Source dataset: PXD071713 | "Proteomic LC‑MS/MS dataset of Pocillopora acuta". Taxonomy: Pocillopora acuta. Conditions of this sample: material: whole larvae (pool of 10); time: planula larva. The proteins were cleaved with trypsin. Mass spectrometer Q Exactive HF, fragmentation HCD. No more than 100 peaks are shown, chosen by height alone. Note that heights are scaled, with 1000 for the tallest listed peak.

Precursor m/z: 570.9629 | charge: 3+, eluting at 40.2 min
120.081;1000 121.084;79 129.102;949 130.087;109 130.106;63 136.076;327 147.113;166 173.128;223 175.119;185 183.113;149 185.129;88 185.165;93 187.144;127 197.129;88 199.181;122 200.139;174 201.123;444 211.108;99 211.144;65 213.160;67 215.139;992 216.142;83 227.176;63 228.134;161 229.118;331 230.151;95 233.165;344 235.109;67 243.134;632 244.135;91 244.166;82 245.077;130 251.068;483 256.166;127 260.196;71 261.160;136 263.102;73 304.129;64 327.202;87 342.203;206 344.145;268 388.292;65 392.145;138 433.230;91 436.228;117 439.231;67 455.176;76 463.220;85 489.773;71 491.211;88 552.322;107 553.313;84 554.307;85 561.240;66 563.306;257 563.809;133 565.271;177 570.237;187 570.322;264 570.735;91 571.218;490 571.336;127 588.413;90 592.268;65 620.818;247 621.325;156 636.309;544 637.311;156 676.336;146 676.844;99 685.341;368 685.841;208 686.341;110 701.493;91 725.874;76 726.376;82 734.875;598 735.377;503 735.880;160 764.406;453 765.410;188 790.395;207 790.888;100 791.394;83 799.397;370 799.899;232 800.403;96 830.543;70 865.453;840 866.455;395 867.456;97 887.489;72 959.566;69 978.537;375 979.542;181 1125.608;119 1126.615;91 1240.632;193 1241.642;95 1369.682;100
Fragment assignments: 175.119 y1 | 436.228 y3 | 565.271 y4 | 636.309 y5 | 764.406 y6 | 865.453 y7 | 433.230 y7(2+) | 978.537 y8 | 489.773 y8(2+) | 1125.608 y9 | 563.306 y9(2+) | 1240.632 y10 | 620.818 y10(2+) | 1369.682 y11 | 685.341 y11(2+) | 734.875 y12(2+) | 799.397 y13(2+) | 243.134 b2 | 342.203 b3 | 676.336 y11-18(2+) | 725.874 y12-18(2+) | 790.395 y13-18(2+) | 215.139 a2 | 200.139 KA internal | 201.123 EV-28 internal | 211.108 EV-18 internal | 229.118 EV internal | 230.151 TK internal | 233.165 FL-28 internal | 235.109 DF-28 internal | 245.077 ED internal | 261.160 FL internal | 263.102 DF internal | 344.145 VED internal | 392.145 EDF internal | 491.211 VEDF internal | 120.081 imm F | 121.084 imm F 13C | 216.142 a2 13C | 244.135 b2 13C | 563.809 y9(2+) 13C | 621.325 y10(2+) 13C | 637.311 y5 13C | 685.841 y11(2+) 13C | 686.341 y11(2+) 13C2 | 726.376 y12-18(2+) 13C | 735.377 y12(2+) 13C | 735.880 y12(2+) 13C2 | 765.410 y6 13C | 799.899 y13(2+) 13C | 800.403 y13(2+) 13C2 | 866.455 y7 13C | 867.456 y7 13C2 | 979.542 y8 13C | 1126.615 y9 13C | 1241.642 y10 13C
Peptide call: IEVEDFLTKAENFR
Match confidence: 0.99
Could also be: none in contention
Modified residues: none; Molecular formula: C77H119N19O25; Theoretical neutral mass: 1709.8625 Da; Bond coverage: 12 of 13; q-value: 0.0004; Protein: Uncharacterized protein (pdam_00002946, A0A3M6U8U5); Order not shown by the fragments: N12-F13